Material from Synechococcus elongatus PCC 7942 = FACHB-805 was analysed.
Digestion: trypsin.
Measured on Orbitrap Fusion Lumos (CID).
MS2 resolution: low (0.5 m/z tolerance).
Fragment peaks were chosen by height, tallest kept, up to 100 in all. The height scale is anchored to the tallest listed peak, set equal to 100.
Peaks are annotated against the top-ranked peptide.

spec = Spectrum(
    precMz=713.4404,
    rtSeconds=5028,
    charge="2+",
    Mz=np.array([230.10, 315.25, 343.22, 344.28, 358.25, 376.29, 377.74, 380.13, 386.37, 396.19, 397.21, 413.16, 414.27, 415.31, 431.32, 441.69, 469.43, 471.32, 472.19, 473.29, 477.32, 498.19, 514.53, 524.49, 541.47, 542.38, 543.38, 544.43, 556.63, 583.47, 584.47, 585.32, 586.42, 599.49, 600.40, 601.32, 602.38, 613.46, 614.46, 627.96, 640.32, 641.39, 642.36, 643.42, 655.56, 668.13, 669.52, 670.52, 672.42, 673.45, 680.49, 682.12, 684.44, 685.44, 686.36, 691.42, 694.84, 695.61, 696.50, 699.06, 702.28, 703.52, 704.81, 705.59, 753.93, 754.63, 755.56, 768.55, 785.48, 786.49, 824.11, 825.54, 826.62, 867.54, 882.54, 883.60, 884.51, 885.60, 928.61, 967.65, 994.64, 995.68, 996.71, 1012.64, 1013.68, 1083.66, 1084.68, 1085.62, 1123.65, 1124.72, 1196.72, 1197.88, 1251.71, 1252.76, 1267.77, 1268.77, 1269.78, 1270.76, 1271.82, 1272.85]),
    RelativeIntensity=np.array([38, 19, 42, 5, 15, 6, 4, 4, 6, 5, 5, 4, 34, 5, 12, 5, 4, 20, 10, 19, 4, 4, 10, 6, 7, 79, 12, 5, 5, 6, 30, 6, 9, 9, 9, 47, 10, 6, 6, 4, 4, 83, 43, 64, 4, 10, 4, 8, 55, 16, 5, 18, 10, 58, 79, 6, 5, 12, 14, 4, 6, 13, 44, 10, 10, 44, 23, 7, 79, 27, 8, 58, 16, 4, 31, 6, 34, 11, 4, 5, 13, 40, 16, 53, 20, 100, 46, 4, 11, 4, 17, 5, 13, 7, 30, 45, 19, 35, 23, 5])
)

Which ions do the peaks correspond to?
y3 at 431.32, y5 at 601.32, y6 at 672.42, y7 at 785.48, y8 at 884.51, y9 at 1012.64, y10 at 1083.66, b1 at 343.22, b2 at 414.27, b3 at 542.38, b4 at 641.39, b5 at 754.63, b6 at 825.54, b7 at 882.54, b8 at 995.68, b9 at 1123.65, b10 at 1251.71, y3-H2O at 413.16, y8-NH3 at 867.54, y9-H2O at 994.64, b3-H2O at 524.49, a1 at 315.25, a2 at 386.37, a4 at 613.46, a8 at 967.65, p-H2O 2+ at 704.81, b2 iso1 at 415.31, b3 iso1 at 543.38, y5 iso1 at 602.38, b4 iso1 at 642.36, y6 iso1 at 673.45, b5 iso1 at 755.56, y7 iso1 at 786.49, b6 iso1 at 826.62, b7 iso1 at 883.60, y8 iso1 at 885.60, b8 iso1 at 996.71, y9 iso1 at 1013.68, y10 iso1 at 1084.68, b9 iso1 at 1124.72, b10 iso1 at 1252.76

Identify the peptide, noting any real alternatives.
[TMT6plex]-LAQVLAGLQQR - firm